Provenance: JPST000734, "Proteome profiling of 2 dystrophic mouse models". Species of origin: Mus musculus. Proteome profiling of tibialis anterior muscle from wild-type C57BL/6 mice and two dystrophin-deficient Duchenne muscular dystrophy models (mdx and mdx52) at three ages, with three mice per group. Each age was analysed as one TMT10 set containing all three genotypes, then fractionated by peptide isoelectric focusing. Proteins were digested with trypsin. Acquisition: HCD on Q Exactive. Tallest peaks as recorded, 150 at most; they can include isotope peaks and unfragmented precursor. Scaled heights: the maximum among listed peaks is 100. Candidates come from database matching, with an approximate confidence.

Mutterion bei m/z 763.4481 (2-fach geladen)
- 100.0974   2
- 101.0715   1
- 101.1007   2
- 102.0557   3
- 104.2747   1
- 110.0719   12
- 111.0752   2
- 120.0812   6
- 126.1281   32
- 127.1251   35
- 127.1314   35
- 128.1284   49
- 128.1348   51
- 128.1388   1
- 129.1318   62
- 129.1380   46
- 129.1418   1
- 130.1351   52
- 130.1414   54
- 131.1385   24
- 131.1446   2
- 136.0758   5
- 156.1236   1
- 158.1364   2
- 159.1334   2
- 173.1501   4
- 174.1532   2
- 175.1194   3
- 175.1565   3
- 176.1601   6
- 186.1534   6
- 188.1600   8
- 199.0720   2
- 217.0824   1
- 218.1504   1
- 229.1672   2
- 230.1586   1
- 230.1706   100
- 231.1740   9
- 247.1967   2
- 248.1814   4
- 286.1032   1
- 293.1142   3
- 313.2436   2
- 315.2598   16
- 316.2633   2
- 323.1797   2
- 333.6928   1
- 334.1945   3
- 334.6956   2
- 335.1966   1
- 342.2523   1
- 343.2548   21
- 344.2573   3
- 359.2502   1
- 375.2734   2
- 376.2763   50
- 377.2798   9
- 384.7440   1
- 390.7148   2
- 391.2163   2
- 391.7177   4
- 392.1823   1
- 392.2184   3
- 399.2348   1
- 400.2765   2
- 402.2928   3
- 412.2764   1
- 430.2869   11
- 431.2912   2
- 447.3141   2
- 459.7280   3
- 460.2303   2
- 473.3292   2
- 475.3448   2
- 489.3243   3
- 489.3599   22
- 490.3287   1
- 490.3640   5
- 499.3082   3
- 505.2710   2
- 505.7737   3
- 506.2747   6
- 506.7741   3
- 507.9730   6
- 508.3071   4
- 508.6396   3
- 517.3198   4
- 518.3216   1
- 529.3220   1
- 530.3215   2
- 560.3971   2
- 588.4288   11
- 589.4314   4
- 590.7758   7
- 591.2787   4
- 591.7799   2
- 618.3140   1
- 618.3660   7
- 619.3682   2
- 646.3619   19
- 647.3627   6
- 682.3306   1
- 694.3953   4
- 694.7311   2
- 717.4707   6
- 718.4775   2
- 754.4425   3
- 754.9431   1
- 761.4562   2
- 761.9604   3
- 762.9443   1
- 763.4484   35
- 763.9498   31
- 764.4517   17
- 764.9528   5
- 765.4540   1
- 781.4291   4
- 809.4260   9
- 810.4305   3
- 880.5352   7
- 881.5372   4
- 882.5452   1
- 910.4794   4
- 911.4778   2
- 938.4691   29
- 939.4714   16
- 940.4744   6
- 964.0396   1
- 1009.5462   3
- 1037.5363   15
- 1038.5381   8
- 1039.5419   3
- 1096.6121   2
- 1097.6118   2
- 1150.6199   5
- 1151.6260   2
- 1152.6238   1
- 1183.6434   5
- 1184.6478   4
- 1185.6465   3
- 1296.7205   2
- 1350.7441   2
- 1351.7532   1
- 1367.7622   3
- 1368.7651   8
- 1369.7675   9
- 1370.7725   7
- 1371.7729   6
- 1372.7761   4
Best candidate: (tmt)-LSSEYEVIK(tmt) (prob. 0.99)
PTMs: a TMT 6/10/11-plex tag on the N-terminus and a TMT 6/10/11-plex tag on K9
Formula: C64[13C]8H118N12[15N]2O21
Precursor mass error: +0.7 ppm
Share of listed intensity explained: 83%
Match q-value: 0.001
Precursor neutral mass: 1524.882 Da
Ion assignments:
102.0557,imm E
126.1281,tag reporter
127.1251,tag reporter
127.1314,tag reporter
128.1284,tag reporter
128.1348,tag reporter
128.1388,tag reporter
129.1318,tag reporter
129.1380,tag reporter
129.1418,tag reporter
130.1351,tag reporter
130.1414,tag reporter
131.1385,tag reporter
131.1446,tag reporter
136.0758,imm Y
199.0720,internal SE-H2O
217.0824,internal SE
230.1706,intact tag
231.1740,intact tag iso1
293.1142,internal EY
315.2598,a1
316.2633,a1 iso1
343.2548,b1
344.2573,b1 iso1
359.2502,y1-NH3
376.2763,y1
377.2798,y1 iso1
392.1823,internal YEV
402.2928,a2
412.2764,b2-H2O
430.2869,b2
431.2912,b2 iso1
489.3243,a3
489.3599,y2
490.3287,a3 iso1
490.3640,y2 iso1
499.3082,b3-H2O
517.3198,b3
518.3216,b3 iso1
588.4288,y3
589.4314,y3 iso1
618.3660,a4
619.3682,a4 iso1
646.3619,b4
647.3627,b4 iso1
717.4707,y4
718.4775,y4 iso1
754.4425,p-H2O++
754.9431,p-H2O++ iso1
763.4484,p++
763.9498,p++ iso1
764.4517,p++ iso2
764.9528,p++ iso3
781.4291,a5
809.4260,b5
810.4305,b5 iso1
880.5352,y5
881.5372,y5 iso1
882.5452,y5 iso2
910.4794,a6
911.4778,a6 iso1
938.4691,b6
939.4714,b6 iso1
940.4744,b6 iso2
1009.5462,a7
1037.5363,b7
1038.5381,b7 iso1
1039.5419,b7 iso2
1096.6121,y7
1097.6118,y7 iso1
1150.6199,b8
1151.6260,b8 iso1
1152.6238,b8 iso2
1183.6434,y8
1184.6478,y8 iso1
1185.6465,y8 iso2